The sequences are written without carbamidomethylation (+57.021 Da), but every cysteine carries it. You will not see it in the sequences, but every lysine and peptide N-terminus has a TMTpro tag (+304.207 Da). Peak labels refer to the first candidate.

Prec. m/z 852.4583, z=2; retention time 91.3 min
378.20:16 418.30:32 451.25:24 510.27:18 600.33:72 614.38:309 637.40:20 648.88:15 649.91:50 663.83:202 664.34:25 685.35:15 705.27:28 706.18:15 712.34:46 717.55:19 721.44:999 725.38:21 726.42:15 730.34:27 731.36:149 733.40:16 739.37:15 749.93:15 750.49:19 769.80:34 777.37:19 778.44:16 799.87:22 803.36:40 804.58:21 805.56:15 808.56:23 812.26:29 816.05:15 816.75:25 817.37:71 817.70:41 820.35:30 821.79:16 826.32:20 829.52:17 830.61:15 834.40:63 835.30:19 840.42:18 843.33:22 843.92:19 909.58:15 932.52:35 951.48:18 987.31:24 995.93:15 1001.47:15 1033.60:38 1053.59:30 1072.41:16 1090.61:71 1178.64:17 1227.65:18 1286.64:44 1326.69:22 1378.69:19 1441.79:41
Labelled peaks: 378.20: y(3); 614.38: y(5); 987.31: y(9); 1286.64: y(11); 418.30: b(1); 932.52: b(5); 1033.60: b(6); 1090.61: b(7); 1227.65: b(8); 1326.69: b(9); 663.83: b(9) 2+; 1441.79: b(10); 721.44: b(10) 2+
Peptide: IWLSQTGHVDPF (99%)
Chemical formula: C74[13C]7H119N17[15N]2O21
Calculated mass: 1702.9003 Da
Backbone bonds with an ion: 8 of 11
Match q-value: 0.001
Organism: Streptomyces formicae
Order taken from the database: W2-L3, S4-Q5, P11-F12

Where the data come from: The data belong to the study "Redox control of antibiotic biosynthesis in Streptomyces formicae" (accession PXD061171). The sample originates from Streptomyces formicae. Conditions of this sample: material: whole-cell biomass; medium: SFM agar; time: 5 days growth. Enzymatic digestion was performed using trypsin. The mass spectrometer used was Orbitrap Eclipse, with CID as the fragmentation method. The fragment scans are low resolution (about ±0.5 m/z).